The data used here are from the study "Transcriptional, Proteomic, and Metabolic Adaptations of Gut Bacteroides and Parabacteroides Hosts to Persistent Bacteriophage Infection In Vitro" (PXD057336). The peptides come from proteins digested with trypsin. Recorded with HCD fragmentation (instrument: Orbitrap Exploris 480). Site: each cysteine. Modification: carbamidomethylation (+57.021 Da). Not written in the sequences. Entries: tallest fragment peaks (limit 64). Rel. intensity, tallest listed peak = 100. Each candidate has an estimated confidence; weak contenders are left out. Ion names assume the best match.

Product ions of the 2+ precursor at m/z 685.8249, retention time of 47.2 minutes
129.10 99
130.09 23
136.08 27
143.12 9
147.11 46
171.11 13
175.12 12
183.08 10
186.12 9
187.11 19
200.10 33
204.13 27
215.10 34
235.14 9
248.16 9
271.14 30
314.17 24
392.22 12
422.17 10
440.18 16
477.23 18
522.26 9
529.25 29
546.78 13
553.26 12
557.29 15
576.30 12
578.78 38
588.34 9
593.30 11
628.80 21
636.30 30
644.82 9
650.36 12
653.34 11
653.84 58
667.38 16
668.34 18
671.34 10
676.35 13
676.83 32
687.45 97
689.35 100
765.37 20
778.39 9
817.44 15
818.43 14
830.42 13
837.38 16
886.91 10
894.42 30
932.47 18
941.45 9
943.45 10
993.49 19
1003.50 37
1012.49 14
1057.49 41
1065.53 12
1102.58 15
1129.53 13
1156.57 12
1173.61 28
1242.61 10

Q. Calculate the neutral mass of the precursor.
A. Subtract 1.00728 from the m/z and multiply the result by 2: 1369.635 Da.

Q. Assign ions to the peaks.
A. 147.11 [y1 +K]; 522.26 [y4 +DM[Oxidation]L]; 650.36 [y5 +K]; 765.37 [y6 +D]; 894.42 [y7 +E]; 1057.49 [y8 +Y]; 529.25 [y8++]; 578.78 [y9++ +V]; 636.30 [y10++ +D]; 215.10 [b2 +VD]; 314.17 [b3 +V]; 477.23 [b4 +Y]; 129.10 [y1-H2O]; 130.09 [y1-NH3]; 830.42 [y7-CH4SO]; 993.49 [y8-CH4SO]; 546.78 [y9-CH4SO++]; 187.11 [a2]; 136.08 [immonium Y]

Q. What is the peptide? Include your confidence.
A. VDVYEDKDM[Oxidation]LK [0.99]

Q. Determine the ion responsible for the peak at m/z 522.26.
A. m/z 522.26 is identified as y4, representing the last 4 residues (DMLK), charge 1+.

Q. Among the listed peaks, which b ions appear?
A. b2, b3 and b4.